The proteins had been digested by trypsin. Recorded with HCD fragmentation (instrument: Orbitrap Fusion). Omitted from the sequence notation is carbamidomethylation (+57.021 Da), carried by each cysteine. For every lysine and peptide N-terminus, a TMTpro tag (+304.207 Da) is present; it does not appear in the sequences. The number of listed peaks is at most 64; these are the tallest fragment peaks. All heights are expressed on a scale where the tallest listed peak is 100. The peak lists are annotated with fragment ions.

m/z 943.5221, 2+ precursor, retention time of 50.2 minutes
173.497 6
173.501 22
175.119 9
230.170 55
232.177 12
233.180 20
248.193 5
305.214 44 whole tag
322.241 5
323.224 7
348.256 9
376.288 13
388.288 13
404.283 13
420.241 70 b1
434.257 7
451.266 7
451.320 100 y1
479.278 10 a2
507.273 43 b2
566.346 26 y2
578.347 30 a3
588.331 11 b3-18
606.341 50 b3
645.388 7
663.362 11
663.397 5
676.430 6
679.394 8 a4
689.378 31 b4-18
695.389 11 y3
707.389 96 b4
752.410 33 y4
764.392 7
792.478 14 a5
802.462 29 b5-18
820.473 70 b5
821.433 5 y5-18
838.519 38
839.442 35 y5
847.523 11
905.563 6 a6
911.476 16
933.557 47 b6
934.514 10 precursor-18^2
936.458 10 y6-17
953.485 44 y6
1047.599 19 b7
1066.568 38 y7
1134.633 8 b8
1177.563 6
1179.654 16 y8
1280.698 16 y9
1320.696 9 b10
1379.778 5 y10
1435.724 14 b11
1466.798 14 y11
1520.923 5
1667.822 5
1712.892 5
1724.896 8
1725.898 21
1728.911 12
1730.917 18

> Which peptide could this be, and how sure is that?
DSVTILNSGEDK, 0.99

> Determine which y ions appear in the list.
y1, y2, y3, y4, y5, y6, y7, y8, y9, y10 and y11.

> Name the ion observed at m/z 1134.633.
The peak at m/z 1134.633 is b8: the first 8 residues (DSVTILNS), charge 1+.

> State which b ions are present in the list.
b1, b2, b3, b4, b5, b6, b7, b8, b10 and b11.

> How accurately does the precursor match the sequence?
m/z (calc) = 943.5218; error = +0.4 ppm.